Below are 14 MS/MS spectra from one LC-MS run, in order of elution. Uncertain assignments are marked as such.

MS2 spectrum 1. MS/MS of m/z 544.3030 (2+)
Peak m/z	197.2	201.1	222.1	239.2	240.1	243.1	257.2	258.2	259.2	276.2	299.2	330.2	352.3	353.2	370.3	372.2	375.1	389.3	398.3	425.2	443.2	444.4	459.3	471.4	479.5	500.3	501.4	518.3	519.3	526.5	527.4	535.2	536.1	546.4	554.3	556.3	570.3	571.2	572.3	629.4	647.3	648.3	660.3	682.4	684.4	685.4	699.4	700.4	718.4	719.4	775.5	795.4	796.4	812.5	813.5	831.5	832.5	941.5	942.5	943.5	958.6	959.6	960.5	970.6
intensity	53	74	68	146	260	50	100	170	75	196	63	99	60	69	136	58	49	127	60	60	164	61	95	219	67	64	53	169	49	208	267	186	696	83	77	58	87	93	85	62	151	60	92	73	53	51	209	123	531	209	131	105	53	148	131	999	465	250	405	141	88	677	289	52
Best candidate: KELAKELEQ, probability 95%
Chemical formula: C47H82N12O17 | Cleavages seen: 6 of 8 | Order not fixed by the main ion series: L3-K5
Fragment annotation: 240.1 -> b(2)-H2O, 258.2 -> b(2), 276.2 -> y(2), 353.2 -> b(3)-H2O, 372.2 -> y(3)-NH3, 389.3 -> y(3), 425.2 -> b(4)-NH3, 471.4 -> b(8) 2+ or y(8)-H2O 2+, 500.3 -> y(4)-H2O, 518.3 -> y(4), 519.3 -> y(4) isotope, 535.2 -> precursor-H2O 2+, 570.3 -> b(5), 629.4 -> y(5)-NH3, 682.4 -> b(6)-NH3, 699.4 -> b(6), 795.4 -> b(7)-NH3, 796.4 -> b(7)-NH3 isotope, 812.5 -> b(7), 941.5 -> b(8), 942.5 -> y(8)-NH3, 943.5 -> y(8)-NH3 isotope, 959.6 -> y(8), 960.5 -> y(8) isotope

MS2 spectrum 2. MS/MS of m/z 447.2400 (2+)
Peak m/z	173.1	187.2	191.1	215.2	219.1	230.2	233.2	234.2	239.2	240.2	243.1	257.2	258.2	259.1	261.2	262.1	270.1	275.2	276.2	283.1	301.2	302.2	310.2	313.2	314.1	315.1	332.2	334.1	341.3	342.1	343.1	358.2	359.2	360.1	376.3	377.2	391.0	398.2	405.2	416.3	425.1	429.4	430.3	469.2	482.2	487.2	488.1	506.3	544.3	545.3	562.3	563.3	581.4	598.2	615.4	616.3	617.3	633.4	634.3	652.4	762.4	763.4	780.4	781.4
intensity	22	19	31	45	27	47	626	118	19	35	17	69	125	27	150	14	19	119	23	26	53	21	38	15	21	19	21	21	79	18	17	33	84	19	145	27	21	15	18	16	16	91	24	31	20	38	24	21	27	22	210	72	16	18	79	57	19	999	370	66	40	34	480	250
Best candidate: LFADATQK, probability 85%
Chemical formula: C40H64N10O13 | Cleavages seen: 5 of 7 | Order not fixed by the main ion series: D4-A5, Q7-K8
Fragment annotation: 233.2 -> a(2), 257.2 -> y(2)-H2O, 258.2 -> y(2)-NH3, 261.2 -> b(2), 275.2 -> y(2), 314.1 -> b(3)-H2O, 332.2 -> b(3), 358.2 -> y(3)-H2O, 359.2 -> y(3)-NH3, 360.1 -> y(3)-NH3 isotope, 376.3 -> y(3), 377.2 -> y(3) isotope, 429.4 -> y(4)-H2O or b(4)-H2O, 544.3 -> y(5)-H2O, 562.3 -> y(5), 563.3 -> y(5) isotope, 615.4 -> y(6)-H2O, 633.4 -> y(6), 634.3 -> y(6) isotope, 762.4 -> y(7)-H2O, 780.4 -> y(7), 781.4 -> y(7) isotope

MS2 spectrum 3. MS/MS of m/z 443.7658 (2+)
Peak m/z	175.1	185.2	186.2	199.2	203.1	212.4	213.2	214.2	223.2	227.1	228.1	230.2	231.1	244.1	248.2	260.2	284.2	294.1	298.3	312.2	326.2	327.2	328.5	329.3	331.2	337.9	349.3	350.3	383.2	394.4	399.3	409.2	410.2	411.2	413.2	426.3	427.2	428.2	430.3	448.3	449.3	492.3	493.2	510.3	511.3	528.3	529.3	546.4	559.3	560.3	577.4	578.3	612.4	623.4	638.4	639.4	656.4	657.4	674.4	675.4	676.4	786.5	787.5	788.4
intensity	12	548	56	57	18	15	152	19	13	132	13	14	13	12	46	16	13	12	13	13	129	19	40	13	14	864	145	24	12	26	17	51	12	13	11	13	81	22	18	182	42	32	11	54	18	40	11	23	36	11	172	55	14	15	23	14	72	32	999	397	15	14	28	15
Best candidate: VLPEVTTK, probability 95%
Chemical formula: C40H71N9O13 | Cleavages seen: 6 of 7 | Order not fixed by the main ion series: T7-K8
Fragment annotation: 185.2 -> a(2), 213.2 -> b(2), 248.2 -> y(2), 337.9 -> y(6) 2+, 349.3 -> y(3), 350.3 -> y(3) isotope, 394.4 -> y(7) 2+, 448.3 -> y(4), 449.3 -> y(4) isotope, 510.3 -> a(5), 559.3 -> y(5)-H2O, 577.4 -> y(5), 578.3 -> y(5) isotope, 656.4 -> y(6)-H2O, 674.4 -> y(6), 675.4 -> y(6) isotope, 787.5 -> y(7), 788.4 -> y(7) isotope

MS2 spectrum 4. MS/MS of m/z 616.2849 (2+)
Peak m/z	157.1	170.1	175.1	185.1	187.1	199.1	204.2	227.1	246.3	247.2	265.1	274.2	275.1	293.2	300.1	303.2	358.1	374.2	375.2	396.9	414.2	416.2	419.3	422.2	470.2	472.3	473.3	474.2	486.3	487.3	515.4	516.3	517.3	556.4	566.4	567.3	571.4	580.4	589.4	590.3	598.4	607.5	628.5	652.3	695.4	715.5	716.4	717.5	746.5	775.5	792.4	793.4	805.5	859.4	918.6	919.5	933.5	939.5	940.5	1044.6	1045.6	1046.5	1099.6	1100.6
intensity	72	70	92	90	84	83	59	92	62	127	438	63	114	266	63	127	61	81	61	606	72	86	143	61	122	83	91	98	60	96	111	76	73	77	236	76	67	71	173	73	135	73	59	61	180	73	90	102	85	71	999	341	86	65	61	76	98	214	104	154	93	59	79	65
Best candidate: EYFPEFSQGK, probability 95%
Chemical formula: C58H78N12O18 | Cleavages seen: 6 of 9 | Order not fixed by the main ion series: E1-Y2, S7-Q8, G9-K10
Fragment annotation: 187.1 -> y(2)-NH3, 204.2 -> y(2), 265.1 -> a(2), 275.1 -> b(2)-H2O, 293.2 -> b(2), 396.9 -> y(7) 2+, 419.3 -> y(4), 422.2 -> b(3)-H2O, 470.2 -> y(8) 2+, 566.4 -> y(5), 567.3 -> y(5) isotope, 695.4 -> y(6), 775.5 -> y(7)-NH3, 792.4 -> y(7), 793.4 -> y(7) isotope, 939.5 -> y(8), 940.5 -> y(8) isotope

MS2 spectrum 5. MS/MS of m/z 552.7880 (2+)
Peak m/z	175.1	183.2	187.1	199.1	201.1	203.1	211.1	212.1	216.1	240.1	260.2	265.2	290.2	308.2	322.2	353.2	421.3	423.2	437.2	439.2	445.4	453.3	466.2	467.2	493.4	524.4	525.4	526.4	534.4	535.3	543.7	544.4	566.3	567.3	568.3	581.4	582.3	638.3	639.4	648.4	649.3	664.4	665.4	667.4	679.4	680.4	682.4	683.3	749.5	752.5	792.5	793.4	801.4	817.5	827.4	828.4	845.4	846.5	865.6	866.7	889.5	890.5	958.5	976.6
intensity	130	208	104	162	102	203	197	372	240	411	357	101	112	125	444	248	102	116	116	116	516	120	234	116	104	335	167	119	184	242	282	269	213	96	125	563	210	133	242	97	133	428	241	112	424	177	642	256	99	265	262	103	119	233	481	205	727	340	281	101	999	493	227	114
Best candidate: TNPLIEDFR, probability 98%
Chemical formula: C49H77N13O16 | Cleavages seen: 7 of 8 | Order not fixed by the main ion series: T1-N2
Fragment annotation: 175.1 -> y(1), 199.1 -> b(2)-NH3, 216.1 -> b(2), 322.2 -> y(2), 437.2 -> y(3), 445.4 -> y(7) 2+, 566.3 -> y(4), 567.3 -> y(4) isotope, 679.4 -> y(5), 680.4 -> y(5) isotope, 792.5 -> y(6), 793.4 -> y(6) isotope, 889.5 -> y(7), 890.5 -> y(7) isotope

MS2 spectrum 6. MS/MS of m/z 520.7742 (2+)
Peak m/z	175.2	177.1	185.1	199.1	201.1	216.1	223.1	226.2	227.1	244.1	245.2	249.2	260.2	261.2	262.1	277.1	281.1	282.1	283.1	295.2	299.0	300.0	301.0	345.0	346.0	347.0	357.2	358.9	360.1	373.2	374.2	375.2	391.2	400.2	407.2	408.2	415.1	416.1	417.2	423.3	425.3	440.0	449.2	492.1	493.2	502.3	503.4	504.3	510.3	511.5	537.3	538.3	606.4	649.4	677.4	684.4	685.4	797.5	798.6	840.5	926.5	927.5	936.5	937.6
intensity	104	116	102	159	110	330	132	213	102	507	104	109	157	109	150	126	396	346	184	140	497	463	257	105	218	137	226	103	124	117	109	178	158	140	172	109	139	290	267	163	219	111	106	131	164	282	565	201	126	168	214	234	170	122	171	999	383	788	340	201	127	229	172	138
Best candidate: NEIFNYLK, probability 95%
Chemical formula: C49H73N11O14 | Cleavages seen: 6 of 7 | Order not fixed by the main ion series: L7-K8
Fragment annotation: 216.1 -> a(2), 226.2 -> b(2)-H2O, 244.1 -> b(2), 260.2 -> y(2), 357.2 -> b(3), 423.3 -> y(3), 537.3 -> y(4), 684.4 -> y(5), 685.4 -> y(5) isotope, 797.5 -> y(6), 798.6 -> y(6) isotope, 926.5 -> y(7)

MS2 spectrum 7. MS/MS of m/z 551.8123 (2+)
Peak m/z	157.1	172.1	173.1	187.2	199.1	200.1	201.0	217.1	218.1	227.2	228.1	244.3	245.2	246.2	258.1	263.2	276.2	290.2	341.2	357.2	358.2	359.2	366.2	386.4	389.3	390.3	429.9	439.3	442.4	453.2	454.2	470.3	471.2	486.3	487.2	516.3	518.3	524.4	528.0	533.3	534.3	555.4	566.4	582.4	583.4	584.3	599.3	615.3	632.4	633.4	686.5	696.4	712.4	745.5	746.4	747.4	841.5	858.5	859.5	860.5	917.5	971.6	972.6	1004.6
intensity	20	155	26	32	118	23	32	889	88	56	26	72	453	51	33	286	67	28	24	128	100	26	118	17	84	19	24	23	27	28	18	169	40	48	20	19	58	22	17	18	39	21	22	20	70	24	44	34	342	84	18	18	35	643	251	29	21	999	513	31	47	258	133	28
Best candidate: MLIINEIEK, probability 99%
Chemical formula: C49H87N11O15S | Cleavages seen: 7 of 8 | Order not fixed by the main ion series: E8-K9
Fragment annotation: 217.1 -> a(2), 227.2 -> b(2)-H2O, 245.2 -> b(2), 258.1 -> y(2)-H2O, 276.2 -> y(2), 358.2 -> b(3), 359.2 -> b(3) isotope, 389.3 -> y(3), 390.3 -> y(3) isotope, 429.9 -> y(7) 2+, 486.3 -> y(8) 2+, 518.3 -> y(4), 615.3 -> y(5)-NH3, 632.4 -> y(5), 633.4 -> y(5) isotope, 696.4 -> b(6)-H2O, 745.5 -> y(6), 746.4 -> y(6) isotope, 841.5 -> y(7)-NH3, 858.5 -> y(7), 859.5 -> y(7) isotope, 971.6 -> y(8), 972.6 -> y(8) isotope

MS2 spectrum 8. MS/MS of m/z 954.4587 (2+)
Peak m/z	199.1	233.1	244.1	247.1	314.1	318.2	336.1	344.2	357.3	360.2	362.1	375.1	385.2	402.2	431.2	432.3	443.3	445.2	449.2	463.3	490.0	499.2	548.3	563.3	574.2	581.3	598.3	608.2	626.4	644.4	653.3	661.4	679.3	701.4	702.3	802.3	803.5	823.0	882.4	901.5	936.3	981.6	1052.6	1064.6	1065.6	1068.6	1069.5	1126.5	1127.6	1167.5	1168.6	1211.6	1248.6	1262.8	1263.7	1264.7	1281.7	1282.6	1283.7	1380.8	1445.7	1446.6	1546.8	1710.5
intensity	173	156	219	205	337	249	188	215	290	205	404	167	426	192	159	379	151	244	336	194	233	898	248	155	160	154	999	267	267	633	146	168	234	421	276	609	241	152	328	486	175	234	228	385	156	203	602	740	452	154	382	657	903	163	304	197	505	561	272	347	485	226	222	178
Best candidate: TPYTYAFYVTGPDGVEK, probability 99%
Chemical formula: C90H126N18O28 | Cleavages seen: 12 of 16 | Order not fixed by the main ion series: T1-P2, P12-D13, V15-K17
Fragment annotation: 199.1 -> b(2), 344.2 -> b(3)-H2O, 357.3 -> y(3)-H2O, 362.1 -> b(3), 375.1 -> y(3), 402.2 -> y(8) 2+, 432.3 -> y(4), 445.2 -> b(4)-H2O, 463.3 -> b(4), 598.3 -> a(5), 608.2 -> b(5)-H2O, 626.4 -> b(5), 644.4 -> y(6), 679.3 -> b(6)-H2O, 701.4 -> y(7), 802.3 -> y(8), 803.5 -> y(8) isotope, 901.5 -> y(9), 1064.6 -> y(10), 1065.6 -> y(10) isotope, 1211.6 -> y(11), 1282.6 -> y(12), 1283.7 -> y(12) isotope, 1445.7 -> y(13), 1446.6 -> y(13) isotope, 1546.8 -> y(14)

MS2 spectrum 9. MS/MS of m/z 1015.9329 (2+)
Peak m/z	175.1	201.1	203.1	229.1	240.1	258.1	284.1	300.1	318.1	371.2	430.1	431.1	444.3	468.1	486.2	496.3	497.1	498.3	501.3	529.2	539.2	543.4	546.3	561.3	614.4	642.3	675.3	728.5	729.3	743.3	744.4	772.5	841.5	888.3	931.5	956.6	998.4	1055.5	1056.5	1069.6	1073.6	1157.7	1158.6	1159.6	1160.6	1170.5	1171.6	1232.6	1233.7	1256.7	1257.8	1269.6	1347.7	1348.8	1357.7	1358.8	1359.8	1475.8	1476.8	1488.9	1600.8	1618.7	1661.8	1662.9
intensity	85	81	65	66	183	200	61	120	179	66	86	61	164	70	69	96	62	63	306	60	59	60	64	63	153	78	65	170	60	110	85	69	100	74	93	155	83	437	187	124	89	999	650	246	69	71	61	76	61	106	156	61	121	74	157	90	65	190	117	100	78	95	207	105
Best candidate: AMDIDTDVDPGEFEDSFK, probability 90%
Chemical formula: C87H127N19O35S | Cleavages seen: 10 of 17 | Order not fixed by the main ion series: A1-M2, T6-D7, G11-E12, F13-E14, D15-K18
Fragment annotation: 175.1 -> a(2), 203.1 -> b(2), 300.1 -> b(3)-H2O, 318.1 -> b(3), 496.3 -> y(4), 529.2 -> b(5)-NH3, 546.3 -> b(5), 743.3 -> y(13) 2+, 772.5 -> y(6), 1055.5 -> y(9), 1056.5 -> y(9) isotope, 1073.6 -> b(10), 1170.5 -> y(10), 1171.6 -> y(10) isotope, 1269.6 -> y(11), 1600.8 -> y(14)

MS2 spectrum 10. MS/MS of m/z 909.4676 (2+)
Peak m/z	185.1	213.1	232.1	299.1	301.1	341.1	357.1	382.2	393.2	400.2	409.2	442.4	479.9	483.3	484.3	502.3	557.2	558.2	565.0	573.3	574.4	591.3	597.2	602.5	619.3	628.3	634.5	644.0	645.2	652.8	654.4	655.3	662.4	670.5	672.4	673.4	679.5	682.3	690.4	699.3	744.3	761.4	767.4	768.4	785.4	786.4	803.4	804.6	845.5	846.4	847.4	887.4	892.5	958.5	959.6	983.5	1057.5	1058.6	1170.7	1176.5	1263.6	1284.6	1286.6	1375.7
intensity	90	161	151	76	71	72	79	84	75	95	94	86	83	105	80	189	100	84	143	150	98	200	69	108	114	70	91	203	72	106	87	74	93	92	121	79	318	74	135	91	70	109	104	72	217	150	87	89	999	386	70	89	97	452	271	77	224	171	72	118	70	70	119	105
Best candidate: AVSFENLVIPENTDAAK, probability 80%
Fragment annotation: 479.9 -> y(9) 2+, 619.3 -> y(6), 744.3 -> b(7)-NH3, 761.4 -> b(7), 845.5 -> y(8), 846.4 -> y(8) isotope, 958.5 -> y(9), 959.6 -> y(9) isotope, 1057.5 -> y(10), 1058.6 -> y(10) isotope, 1170.7 -> y(11), 1284.6 -> y(12)

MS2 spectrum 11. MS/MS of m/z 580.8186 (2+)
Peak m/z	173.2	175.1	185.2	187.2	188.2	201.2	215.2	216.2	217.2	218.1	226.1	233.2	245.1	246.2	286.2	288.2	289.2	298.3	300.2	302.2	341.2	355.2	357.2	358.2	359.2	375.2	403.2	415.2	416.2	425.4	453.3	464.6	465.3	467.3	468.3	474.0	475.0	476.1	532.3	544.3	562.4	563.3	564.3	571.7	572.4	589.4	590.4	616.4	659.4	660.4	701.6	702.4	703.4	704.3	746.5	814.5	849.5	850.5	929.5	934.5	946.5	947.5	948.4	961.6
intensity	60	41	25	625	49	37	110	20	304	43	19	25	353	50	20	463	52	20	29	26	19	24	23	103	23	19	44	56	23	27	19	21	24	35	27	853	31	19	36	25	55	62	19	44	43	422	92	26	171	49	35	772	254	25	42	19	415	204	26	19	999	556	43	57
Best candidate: TIPFLGEDIR, probability 98%
Chemical formula: C53H85N13O16 | Cleavages seen: 8 of 9 | Order not fixed by the main ion series: T1-I2
Fragment annotation: 175.1 -> y(1), 187.2 -> a(2), 215.2 -> b(2), 288.2 -> y(2), 403.2 -> y(3), 425.4 -> y(7) 2+, 474.0 -> y(8) 2+, 532.3 -> y(4), 589.4 -> y(5), 590.4 -> y(5) isotope, 702.4 -> y(6), 703.4 -> y(6) isotope, 849.5 -> y(7), 850.5 -> y(7) isotope, 929.5 -> y(8)-NH3, 946.5 -> y(8), 947.5 -> y(8) isotope

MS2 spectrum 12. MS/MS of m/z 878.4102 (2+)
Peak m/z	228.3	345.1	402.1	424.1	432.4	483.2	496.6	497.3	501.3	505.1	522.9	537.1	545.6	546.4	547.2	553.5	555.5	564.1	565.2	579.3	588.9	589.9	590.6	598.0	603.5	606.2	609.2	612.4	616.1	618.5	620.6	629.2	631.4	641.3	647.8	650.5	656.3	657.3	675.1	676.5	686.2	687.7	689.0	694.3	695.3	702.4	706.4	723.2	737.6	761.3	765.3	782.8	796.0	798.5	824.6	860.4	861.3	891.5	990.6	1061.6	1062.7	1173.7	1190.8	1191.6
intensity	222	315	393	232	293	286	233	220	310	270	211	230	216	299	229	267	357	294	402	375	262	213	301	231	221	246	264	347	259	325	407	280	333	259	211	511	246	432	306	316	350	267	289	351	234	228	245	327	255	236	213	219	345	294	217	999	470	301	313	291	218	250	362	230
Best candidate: no peptide assigned

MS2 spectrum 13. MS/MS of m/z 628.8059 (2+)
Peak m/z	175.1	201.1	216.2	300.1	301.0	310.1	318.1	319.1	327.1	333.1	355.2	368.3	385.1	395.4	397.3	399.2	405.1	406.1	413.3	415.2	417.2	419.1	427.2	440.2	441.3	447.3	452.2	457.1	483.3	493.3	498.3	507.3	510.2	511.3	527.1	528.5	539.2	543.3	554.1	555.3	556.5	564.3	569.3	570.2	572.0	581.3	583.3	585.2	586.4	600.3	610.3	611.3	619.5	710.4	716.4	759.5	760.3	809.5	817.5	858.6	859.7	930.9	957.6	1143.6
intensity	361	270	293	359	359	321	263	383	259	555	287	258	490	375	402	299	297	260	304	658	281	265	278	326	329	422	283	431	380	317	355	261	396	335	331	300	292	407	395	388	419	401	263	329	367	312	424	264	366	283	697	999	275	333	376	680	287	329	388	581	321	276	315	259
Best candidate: no peptide assigned

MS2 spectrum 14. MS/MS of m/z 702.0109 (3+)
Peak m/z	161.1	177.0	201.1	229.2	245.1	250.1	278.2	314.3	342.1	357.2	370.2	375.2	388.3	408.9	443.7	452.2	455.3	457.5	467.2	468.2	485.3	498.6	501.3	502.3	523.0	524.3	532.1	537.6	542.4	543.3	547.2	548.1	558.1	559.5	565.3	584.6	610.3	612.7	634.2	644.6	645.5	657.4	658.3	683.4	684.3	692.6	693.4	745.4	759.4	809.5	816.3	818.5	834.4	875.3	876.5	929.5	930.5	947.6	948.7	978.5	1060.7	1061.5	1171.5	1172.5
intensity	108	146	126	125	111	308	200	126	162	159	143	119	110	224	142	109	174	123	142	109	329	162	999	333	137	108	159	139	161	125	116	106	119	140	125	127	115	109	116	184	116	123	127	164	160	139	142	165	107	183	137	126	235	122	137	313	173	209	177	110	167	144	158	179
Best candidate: not identified

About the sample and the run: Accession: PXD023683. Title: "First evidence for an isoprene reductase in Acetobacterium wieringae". Conditions of this sample: organism: enrichment culture (Acetobacterium wieringae and Comamonas sp.); material: cells; medium: H2/bicarbonate minimal medium; treatment: no isoprene; time: 10 days. Digestion was done with trypsin. MS2 spectra: HCD, acquired on Orbitrap Fusion Lumos. Low-resolution MS/MS; allow 0.5 m/z on fragment masses.